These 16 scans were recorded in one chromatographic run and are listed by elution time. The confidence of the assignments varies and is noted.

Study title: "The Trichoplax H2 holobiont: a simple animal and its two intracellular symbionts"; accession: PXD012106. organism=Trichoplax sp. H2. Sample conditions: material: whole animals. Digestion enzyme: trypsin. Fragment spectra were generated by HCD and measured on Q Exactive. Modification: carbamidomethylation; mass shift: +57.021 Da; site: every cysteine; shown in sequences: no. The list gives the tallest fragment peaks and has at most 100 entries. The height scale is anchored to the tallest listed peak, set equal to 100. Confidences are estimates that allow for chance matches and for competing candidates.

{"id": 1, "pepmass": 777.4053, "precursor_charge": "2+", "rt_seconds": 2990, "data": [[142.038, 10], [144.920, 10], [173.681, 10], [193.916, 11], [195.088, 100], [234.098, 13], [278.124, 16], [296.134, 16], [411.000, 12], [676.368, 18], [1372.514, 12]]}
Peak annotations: 195.088 -> b2+ | 676.368 -> y6+ | 296.134 -> b3+ | 278.124 -> b3-H2O+
Likeliest peptide: GHTQAVNAVTVNQSK (60%); alternatively another sequence or form (40%)
Neutral mass: 1552.796 Da

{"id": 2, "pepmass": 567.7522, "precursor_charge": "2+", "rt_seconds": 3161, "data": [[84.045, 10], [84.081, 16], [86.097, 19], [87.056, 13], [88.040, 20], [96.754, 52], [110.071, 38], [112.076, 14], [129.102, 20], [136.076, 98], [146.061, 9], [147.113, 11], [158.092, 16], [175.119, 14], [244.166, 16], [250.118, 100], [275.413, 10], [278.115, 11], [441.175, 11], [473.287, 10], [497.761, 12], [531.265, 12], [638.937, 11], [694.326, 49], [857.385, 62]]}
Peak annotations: 250.118 -> a2+ | 136.076 -> Y immonium | 857.385 -> y6+ | 694.326 -> y5+ | 158.092 -> y1-NH3+ | 175.119 -> y1+ | 87.056 -> a1+ | 531.265 -> y4+ | 278.115 -> b2+ | 441.175 -> b3+ | 84.045 -> Q-NH3 immonium
Likeliest peptide: NYYYNNQR (98%)
Modifications: none
Formula: C50H67N15O16
Precursor mass error: +0.7 ppm
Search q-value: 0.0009
Neutral mass: 1133.490 Da
Residues the ladder does not order: N1-Y2, N5-Q7

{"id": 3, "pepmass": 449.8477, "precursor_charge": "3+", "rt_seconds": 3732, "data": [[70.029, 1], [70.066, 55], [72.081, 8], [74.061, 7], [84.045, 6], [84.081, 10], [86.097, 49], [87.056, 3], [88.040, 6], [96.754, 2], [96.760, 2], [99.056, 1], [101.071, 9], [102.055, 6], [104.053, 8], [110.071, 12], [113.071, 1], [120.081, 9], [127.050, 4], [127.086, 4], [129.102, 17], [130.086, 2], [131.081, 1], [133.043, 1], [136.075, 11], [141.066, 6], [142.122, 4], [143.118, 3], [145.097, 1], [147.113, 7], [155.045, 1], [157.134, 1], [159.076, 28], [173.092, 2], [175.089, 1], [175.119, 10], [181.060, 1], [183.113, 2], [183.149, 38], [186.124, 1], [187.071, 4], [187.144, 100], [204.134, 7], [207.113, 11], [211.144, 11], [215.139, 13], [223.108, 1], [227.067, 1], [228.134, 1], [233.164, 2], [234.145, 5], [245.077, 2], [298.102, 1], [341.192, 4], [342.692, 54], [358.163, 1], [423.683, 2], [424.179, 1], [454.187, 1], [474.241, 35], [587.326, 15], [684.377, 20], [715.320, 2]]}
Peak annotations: 159.076 -> a2+ | 129.102 -> y1-H2O+ | 110.071 -> H immonium | 84.081 -> K-NH3 immonium | 104.053 -> M immonium | 72.081 -> V immonium | 204.134 -> y2+ | 147.113 -> y1+ | 74.061 -> y1++ | 88.040 -> a1+ | 102.055 -> E immonium | 84.045 -> E-H2O immonium | 187.071 -> b2+ | 341.192 -> y3+ | 130.086 -> y1-NH3+ | 423.683 -> y7++ | 715.320 -> y6+ | 186.124 -> y2-H2O+ | 298.102 -> b3-H2O+ | 358.163 -> y6++ | 133.043 -> C(cam) immonium
Likeliest peptide: DAEDAMDCVHGK (99%)
Modifications: only the fixed ones
Formula: C52H82N16O22S2
Precursor mass error: -1.4 ppm
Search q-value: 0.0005
Neutral mass: 1346.521 Da
Residues the ladder does not order: D1-A2, E3-A5, D7-V9

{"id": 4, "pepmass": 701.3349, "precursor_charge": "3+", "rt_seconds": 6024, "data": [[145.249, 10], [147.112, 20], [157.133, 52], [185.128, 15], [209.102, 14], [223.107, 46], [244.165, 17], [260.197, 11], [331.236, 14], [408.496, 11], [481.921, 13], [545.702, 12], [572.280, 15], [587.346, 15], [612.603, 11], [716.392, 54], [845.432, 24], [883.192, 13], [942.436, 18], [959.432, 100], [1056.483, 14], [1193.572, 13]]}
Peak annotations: 959.432 -> b9+ | 716.392 -> y7+ | 157.133 -> a2+ | 845.432 -> y8+ | 147.112 -> y1+ | 244.165 -> a3+ | 587.346 -> y6+ | 185.128 -> b2+ | 572.280 -> y11++ | 1056.483 -> b10+ | 331.236 -> y3+ | 260.197 -> y2+
Likeliest peptide: LASVKDDDDPSNEENAAAIK (90%)
Modifications: none
Formula: C86H140N24O37
Precursor mass error: +0.8 ppm
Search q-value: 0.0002
Neutral mass: 2100.983 Da
Residues the ladder does not order: L1-A2, S3-D9, S11-N12, N15-A17

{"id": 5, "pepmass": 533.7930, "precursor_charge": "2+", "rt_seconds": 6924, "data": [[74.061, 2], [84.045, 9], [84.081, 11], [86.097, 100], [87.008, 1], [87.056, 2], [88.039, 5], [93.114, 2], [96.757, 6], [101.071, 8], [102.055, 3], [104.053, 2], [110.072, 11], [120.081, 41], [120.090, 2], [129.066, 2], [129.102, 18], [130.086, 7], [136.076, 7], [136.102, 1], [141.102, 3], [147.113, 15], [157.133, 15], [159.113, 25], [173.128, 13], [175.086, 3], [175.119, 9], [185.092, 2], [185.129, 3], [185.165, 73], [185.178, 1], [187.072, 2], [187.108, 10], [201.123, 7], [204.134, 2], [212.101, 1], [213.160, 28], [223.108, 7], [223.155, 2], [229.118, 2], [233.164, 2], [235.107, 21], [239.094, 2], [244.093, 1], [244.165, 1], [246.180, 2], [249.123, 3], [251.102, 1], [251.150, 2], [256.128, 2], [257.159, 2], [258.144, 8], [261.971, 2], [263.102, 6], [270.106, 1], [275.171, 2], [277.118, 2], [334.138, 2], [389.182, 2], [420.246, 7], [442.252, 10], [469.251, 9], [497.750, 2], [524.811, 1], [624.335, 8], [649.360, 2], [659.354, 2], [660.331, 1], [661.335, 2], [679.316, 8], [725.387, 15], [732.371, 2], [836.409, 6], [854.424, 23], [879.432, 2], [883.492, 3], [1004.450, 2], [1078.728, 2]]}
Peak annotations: 86.097 -> L/I immonium | 185.165 -> a2+ | 120.081 -> F immonium | 213.160 -> b2+ | 159.113 -> SV-CO internal | 854.424 -> y8+ | 235.107 -> FS internal | 129.102 -> y1-H2O+ | 147.113 -> y1+ | 725.387 -> y7+ | 84.081 -> K-NH3 immonium | 187.108 -> SV internal | 84.045 -> E-H2O immonium | 624.335 -> y6+ | 130.086 -> y1-NH3+ | 201.123 -> VE-CO internal | 420.246 -> y4+ | 836.409 -> y8-H2O+ | 102.055 -> E immonium | 229.118 -> VE internal | 74.061 -> T immonium | 246.180 -> y2+
Likeliest peptide: LVETGFSSVK (99%)
Modifications: none
Formula: C48H79N11O16
Precursor mass error: +0.8 ppm
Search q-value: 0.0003
Neutral mass: 1065.571 Da
Residues the ladder does not order: L1-V2, G5-F6

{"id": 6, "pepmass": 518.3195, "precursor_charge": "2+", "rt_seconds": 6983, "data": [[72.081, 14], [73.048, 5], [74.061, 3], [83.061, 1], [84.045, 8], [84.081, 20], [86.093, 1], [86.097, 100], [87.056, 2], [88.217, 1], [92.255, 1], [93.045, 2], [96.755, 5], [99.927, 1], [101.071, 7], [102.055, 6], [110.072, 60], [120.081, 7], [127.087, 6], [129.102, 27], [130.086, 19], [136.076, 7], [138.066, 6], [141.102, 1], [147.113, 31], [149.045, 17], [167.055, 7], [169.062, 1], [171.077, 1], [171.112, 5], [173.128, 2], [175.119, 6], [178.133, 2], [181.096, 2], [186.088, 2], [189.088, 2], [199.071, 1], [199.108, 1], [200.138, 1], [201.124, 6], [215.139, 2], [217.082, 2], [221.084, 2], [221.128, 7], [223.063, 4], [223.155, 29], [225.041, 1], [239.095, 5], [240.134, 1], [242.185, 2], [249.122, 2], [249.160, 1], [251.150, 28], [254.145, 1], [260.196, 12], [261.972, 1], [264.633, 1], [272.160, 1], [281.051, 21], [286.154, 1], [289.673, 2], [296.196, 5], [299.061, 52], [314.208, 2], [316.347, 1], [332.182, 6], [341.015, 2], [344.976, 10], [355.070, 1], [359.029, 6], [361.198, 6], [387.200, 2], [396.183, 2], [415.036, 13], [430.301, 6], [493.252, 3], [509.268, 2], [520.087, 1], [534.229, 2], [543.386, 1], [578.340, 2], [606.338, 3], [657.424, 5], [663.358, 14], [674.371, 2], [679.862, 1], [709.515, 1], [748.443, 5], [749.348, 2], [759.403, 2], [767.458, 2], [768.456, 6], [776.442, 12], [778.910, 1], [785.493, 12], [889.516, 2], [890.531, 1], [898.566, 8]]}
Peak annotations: 86.097 -> L/I immonium | 110.072 -> H immonium | 147.113 -> y1+ | 223.155 -> a2+ | 251.150 -> b2+ | 129.102 -> y1-H2O+ | 84.081 -> K-NH3 immonium | 130.086 -> y1-NH3+ | 663.358 -> b6+ | 776.442 -> b7+ | 785.493 -> y7+ | 260.196 -> y2+ | 898.566 -> y8+ | 84.045 -> Q-NH3 immonium | 101.071 -> Q immonium | 768.456 -> y7-NH3+ | 332.182 -> b6++ | 430.301 -> y4+ | 361.198 -> b3-H2O+ | 171.112 -> IG internal | 657.424 -> y6+ | 748.443 -> a7+ | 606.338 -> b5+ | 493.252 -> b4+ | 889.516 -> b8+ | 87.056 -> N immonium | 242.185 -> y2-H2O+ | 759.403 -> b7-NH3+ | 578.340 -> a5+ | 543.386 -> y5+
Likeliest peptide: HLQNIGLLK (99%)
Modifications: none
Formula: C47H82N14O12
Precursor mass error: +0.8 ppm
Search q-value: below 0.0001
Neutral mass: 1034.624 Da
Residues the ladder does not order: none

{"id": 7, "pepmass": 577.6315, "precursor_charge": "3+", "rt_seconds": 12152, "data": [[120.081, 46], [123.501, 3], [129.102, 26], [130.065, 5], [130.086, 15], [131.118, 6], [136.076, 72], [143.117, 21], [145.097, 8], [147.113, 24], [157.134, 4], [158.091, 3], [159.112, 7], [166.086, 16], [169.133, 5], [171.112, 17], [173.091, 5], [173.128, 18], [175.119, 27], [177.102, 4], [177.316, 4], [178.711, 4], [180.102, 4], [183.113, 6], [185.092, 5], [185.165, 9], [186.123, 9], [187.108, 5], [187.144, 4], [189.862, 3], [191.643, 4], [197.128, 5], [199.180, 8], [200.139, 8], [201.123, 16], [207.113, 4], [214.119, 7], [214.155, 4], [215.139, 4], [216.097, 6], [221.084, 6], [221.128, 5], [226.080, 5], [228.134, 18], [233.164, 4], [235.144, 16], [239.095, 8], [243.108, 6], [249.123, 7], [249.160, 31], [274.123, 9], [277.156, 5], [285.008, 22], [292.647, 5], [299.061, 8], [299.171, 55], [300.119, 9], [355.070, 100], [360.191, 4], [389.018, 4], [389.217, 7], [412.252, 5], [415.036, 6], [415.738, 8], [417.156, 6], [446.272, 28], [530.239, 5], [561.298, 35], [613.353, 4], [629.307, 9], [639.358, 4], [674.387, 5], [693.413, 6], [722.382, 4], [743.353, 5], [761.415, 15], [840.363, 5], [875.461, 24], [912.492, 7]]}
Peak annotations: 561.298 -> y5+ | 446.272 -> y4+ | 175.119 -> y1+ | 875.461 -> y8+ | 761.415 -> y7+ | 274.123 -> b2+ | 629.307 -> b5+ | 530.239 -> b4+ | 743.353 -> b6+ | 674.387 -> y6+ | 158.091 -> y1-NH3+
Likeliest peptide: ICQQVNINSLDASIR (99%)
Modifications: only the fixed ones
Formula: C71H123N23O25S
Precursor mass error: -3.1 ppm
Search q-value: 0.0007
Neutral mass: 1729.873 Da
Residues the ladder does not order: I1-C2, A12-I14

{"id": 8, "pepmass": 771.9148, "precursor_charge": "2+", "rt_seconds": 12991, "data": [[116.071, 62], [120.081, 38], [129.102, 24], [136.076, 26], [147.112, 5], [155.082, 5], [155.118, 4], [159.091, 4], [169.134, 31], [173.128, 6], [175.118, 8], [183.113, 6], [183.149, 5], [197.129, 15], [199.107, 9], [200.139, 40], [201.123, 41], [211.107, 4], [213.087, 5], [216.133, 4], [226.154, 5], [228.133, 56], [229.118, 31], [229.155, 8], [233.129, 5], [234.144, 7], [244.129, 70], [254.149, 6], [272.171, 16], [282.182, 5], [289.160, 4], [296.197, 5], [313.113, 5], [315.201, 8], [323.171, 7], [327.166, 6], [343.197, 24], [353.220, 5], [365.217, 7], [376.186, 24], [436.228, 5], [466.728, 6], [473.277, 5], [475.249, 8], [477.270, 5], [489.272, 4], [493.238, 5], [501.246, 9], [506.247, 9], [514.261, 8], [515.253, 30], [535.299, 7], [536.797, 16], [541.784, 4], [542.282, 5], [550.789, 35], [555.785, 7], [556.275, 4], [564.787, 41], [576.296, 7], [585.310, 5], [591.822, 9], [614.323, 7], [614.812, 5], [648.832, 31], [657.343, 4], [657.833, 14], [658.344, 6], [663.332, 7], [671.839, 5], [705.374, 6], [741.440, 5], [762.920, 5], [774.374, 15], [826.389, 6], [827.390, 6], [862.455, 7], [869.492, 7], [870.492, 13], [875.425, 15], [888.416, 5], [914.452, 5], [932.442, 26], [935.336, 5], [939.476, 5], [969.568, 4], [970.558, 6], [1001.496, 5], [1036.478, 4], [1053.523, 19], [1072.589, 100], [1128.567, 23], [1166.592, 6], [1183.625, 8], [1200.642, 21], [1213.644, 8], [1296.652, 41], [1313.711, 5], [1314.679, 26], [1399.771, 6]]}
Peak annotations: 116.071 -> y1+ | 1296.652 -> b12-H2O+ | 201.123 -> a2+ | 564.787 -> b10++ | 229.118 -> b2+ | 648.832 -> b12-H2O++ | 515.253 -> b9++ | 932.442 -> b8+ | 1314.679 -> b12+ | 136.076 -> Y immonium | 1128.567 -> b10+ | 774.374 -> b6+ | 875.425 -> b7+ | 657.833 -> b12++ | 506.247 -> b9-H2O++ | 514.261 -> b4+ | 229.155 -> y2+ | 555.785 -> b10-H2O++ | 614.323 -> b11++ | 466.728 -> b8++ | 254.149 -> GPV internal | 705.374 -> b13-H2O++ | 296.197 -> PVV internal | 353.220 -> GPVV internal | 556.275 -> b10-NH3++ | 211.107 -> b2-H2O+
Likeliest peptide: VEREPYTGPVVSIP (99%)
Modifications: none
Formula: C70H111N17O22
Precursor mass error: +3.9 ppm
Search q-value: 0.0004
Neutral mass: 1541.815 Da
Residues the ladder does not order: V1-E2, R3-E4, P5-Y6

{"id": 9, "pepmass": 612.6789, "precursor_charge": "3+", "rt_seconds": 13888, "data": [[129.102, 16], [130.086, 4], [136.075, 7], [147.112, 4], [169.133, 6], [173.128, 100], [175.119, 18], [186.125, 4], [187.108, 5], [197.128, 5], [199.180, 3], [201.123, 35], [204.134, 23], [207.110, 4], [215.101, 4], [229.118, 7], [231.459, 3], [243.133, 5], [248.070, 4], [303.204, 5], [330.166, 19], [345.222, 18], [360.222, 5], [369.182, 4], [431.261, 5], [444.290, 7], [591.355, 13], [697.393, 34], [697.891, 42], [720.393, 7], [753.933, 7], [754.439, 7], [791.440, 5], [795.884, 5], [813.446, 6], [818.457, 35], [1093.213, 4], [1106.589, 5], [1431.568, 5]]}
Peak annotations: 173.128 -> a2+ | 697.891 -> y14++ isotope | 201.123 -> b2+ | 818.457 -> y16++ | 697.393 -> y14++ | 204.134 -> y2+ | 330.166 -> b3+ | 129.102 -> y1-H2O+ | 754.439 -> y15++ isotope | 753.933 -> y15++ | 360.222 -> y4+ | 431.261 -> y5+ | 303.204 -> y3+ | 243.133 -> LE internal | 187.108 -> y2-NH3+ | 147.112 -> y1+ | 186.125 -> y2-H2O+ | 130.086 -> y1-NH3+ | 215.101 -> VD internal
Likeliest peptide: SLEIPRPIEGVDVAGVGK (90%)
Modifications: none
Formula: C81H138N22O26
Precursor mass error: -0.2 ppm
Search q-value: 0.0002
Neutral mass: 1835.015 Da
Residues the ladder does not order: S1-L2, P5-V13

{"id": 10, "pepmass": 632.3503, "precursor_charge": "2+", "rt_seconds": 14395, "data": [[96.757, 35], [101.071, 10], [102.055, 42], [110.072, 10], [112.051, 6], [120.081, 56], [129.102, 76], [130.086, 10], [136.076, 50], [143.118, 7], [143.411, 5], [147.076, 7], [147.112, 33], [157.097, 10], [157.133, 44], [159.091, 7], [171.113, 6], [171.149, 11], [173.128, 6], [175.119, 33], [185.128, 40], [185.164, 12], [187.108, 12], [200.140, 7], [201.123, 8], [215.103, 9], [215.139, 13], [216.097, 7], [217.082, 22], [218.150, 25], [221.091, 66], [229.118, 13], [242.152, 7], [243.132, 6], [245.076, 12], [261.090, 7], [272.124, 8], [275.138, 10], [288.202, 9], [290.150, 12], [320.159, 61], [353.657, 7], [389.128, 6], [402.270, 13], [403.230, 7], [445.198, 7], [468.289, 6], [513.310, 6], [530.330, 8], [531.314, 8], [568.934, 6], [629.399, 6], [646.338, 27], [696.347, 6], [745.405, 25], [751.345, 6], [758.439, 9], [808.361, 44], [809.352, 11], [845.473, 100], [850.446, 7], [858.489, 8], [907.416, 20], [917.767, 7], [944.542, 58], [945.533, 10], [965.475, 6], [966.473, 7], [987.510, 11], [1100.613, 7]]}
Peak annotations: 845.473 -> y7+ | 221.091 -> b2+ | 320.159 -> b3+ | 944.542 -> y8+ | 136.076 -> Y immonium | 102.055 -> E immonium | 175.119 -> y1+ | 288.202 -> y2+ | 758.439 -> y6+ | 530.330 -> y4+ | 629.399 -> y5+ | 513.310 -> y4-NH3+
Likeliest peptide: YGVVSEVELLR (99%)
Modifications: none
Formula: C57H94N14O18
Precursor mass error: -0.8 ppm
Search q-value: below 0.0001
Neutral mass: 1262.686 Da
Residues the ladder does not order: Y1-G2, E8-L9
Apparently also in the isolation window: ELHDANAGVELVDEALAK/3 at m/z 631.99, with 147.112 -> y1+ | 218.150 -> y2+ | 243.132 -> b2+ | 402.270 -> y4+ | 531.314 -> y5+ | 646.338 -> y6+ | 745.405 -> y7+ | 808.361 -> b8+ | 858.489 -> y8+

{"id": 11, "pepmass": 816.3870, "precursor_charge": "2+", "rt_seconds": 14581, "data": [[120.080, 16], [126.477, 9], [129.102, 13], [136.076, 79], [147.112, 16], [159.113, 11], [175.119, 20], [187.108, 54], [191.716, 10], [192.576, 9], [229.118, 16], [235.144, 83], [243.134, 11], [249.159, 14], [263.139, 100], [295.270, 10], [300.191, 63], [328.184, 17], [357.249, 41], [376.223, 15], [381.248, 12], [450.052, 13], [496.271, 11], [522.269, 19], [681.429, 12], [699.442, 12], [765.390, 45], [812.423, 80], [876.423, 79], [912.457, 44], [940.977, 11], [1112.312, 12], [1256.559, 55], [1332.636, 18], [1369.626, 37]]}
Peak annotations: 263.139 -> b2+ | 235.144 -> a2+ | 136.076 -> Y immonium | 1256.559 -> y11+ | 187.108 -> SV internal | 765.390 -> y7+ | 912.457 -> y8+ | 1369.626 -> y12+ | 175.119 -> y1+ | 522.269 -> y4+ | 120.080 -> F immonium | 229.118 -> ID internal | 376.223 -> b3+ | 159.113 -> SV-CO internal
Likeliest peptide: VYIDNDFGSVAFER (90%)
Modifications: none
Formula: C74H106N18O24
Precursor mass error: -2.0 ppm
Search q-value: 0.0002
Neutral mass: 1630.759 Da
Residues the ladder does not order: V1-Y2, D4-D6, G8-V10, A11-E13

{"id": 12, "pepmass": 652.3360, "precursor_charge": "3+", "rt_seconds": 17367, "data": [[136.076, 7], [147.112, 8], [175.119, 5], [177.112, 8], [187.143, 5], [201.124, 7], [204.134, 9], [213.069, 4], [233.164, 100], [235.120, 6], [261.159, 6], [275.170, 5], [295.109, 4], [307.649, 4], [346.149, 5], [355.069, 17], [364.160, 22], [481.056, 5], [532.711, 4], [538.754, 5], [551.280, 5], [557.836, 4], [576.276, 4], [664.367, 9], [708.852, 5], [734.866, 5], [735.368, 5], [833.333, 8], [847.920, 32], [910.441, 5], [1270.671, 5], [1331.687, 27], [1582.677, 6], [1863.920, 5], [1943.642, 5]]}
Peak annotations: 233.164 -> a2+ | 847.920 -> y16++ | 1331.687 -> y13+ | 364.160 -> PEH internal | 664.367 -> y6+ | 204.134 -> y2+ | 147.112 -> y1+ | 261.159 -> b2+ | 235.120 -> HP internal | 735.368 -> y14++ isotope | 551.280 -> y5+ | 346.149 -> PEH-H2O internal | 734.866 -> y14++ | 275.170 -> y3+
Likeliest peptide: FIPEHPGGEEVVLEFAGK (90%)
Modifications: none
Formula: C91H135N21O27
Precursor mass error: +1.3 ppm
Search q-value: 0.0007
Neutral mass: 1953.986 Da
Residues the ladder does not order: F1-I2, P3-E4, P6-V12, E14-F15

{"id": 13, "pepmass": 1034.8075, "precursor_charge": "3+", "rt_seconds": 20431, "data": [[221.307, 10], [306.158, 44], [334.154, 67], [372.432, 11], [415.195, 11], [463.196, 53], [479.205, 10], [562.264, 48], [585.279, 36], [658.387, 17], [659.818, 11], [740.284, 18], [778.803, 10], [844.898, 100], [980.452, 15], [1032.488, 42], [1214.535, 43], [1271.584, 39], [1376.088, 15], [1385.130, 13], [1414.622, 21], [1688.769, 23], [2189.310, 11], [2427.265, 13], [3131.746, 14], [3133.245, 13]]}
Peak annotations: 844.898 -> y15++ | 334.154 -> b2+ | 463.196 -> b3+ | 562.264 -> b4+ | 306.158 -> a2+ | 1214.535 -> y22++ | 1032.488 -> y9+ | 585.279 -> y10++ | 1688.769 -> y15+ | 1414.622 -> b12+ | 658.387 -> y5+ | 980.452 -> y18++ | 1385.130 -> y25++ | 415.195 -> WEV internal
Likeliest peptide: FWEVISDEHGVDPTGTYHGDSDLQLER (90%)
Modifications: none
Formula: C136H196N36O48
Precursor mass error: +0.1 ppm
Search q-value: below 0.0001
Neutral mass: 3101.401 Da
Residues the ladder does not order: F1-W2, S6-H9, G10-D12, P13-Y17, G19-D22, L23-R27

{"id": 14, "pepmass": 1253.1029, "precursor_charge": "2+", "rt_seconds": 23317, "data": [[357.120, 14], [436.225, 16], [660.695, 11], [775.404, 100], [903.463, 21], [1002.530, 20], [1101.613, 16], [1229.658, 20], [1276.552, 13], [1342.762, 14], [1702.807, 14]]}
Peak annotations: 775.404 -> y6+ | 903.463 -> y7+ | 1002.530 -> y8+ | 1229.658 -> y10+ | 436.225 -> y3+ | 1101.613 -> y9+ | 1342.762 -> y11+ | 357.120 -> b3-H2O+ | 1276.552 -> b11+
Likeliest peptide: EMNVMDDITNLQVVQPIENFR (90%)
Modifications: none
Formula: C107H173N29O36S2
Precursor mass error: -5.1 ppm
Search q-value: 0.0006
Neutral mass: 2504.191 Da
Residues the ladder does not order: E1-N10, P16-E18, N19-R21

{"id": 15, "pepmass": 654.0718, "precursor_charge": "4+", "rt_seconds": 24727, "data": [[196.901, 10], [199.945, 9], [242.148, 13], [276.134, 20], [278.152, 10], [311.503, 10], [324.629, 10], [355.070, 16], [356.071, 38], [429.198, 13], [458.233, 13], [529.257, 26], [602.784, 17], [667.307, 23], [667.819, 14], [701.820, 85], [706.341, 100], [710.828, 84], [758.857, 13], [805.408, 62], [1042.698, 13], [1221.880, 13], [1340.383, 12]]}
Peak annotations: 706.341 -> y6+ | 701.820 -> b12-H2O++ | 710.828 -> b12++ | 805.408 -> y7+ | 529.257 -> b9++ | 667.307 -> b11++ | 276.134 -> FQ internal | 602.784 -> b10++ | 758.857 -> b13-NH3++ | 458.233 -> y8-H2O++ | 429.198 -> ADEL internal | 278.152 -> y2+
Likeliest peptide: NEISHHEPLFESIFQVADELMK (90%)
Modifications: none
Formula: C117H177N29O37S
Precursor mass error: +0.0 ppm
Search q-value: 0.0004
Neutral mass: 2612.258 Da
Residues the ladder does not order: N1-L9, I13-Q15, A17-L20, M21-K22

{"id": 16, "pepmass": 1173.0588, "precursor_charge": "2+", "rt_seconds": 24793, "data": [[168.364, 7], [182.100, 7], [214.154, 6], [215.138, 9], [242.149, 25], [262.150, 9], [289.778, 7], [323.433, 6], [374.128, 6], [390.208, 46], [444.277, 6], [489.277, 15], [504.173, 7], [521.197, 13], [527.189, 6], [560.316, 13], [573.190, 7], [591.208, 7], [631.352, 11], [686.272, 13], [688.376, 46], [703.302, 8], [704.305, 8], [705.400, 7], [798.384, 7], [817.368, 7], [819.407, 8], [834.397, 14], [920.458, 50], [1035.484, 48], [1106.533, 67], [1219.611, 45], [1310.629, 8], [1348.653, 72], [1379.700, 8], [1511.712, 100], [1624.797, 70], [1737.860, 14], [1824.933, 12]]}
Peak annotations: 1511.712 -> y15+ | 1348.653 -> y14+ | 1624.797 -> y16+ | 1106.533 -> y12+ | 920.458 -> y10+ | 1035.484 -> y11+ | 688.376 -> y8+ | 390.208 -> y4+ | 1219.611 -> y13+ | 242.149 -> AAV internal | 489.277 -> y5+ | 834.397 -> b8+ | 1737.860 -> y17+ | 560.316 -> y6+ | 521.197 -> b5+ | 1824.933 -> y18+ | 631.352 -> y7+ | 262.150 -> y2+ | 1310.629 -> b12+ | 819.407 -> y9+ | 703.302 -> b7-H2O+ | 504.173 -> b5-NH3+ | 817.368 -> b8-NH3+ | 591.208 -> b6-NH3+ | 374.128 -> b4+
Likeliest peptide: SGDNFSLLYELADTMGAAVGASR (99%)
Modifications: none
Formula: C100H157N27O36S
Precursor mass error: +1.1 ppm
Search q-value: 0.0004
Neutral mass: 2344.103 Da
Residues the ladder does not order: S1-N4, G20-A21, S22-R23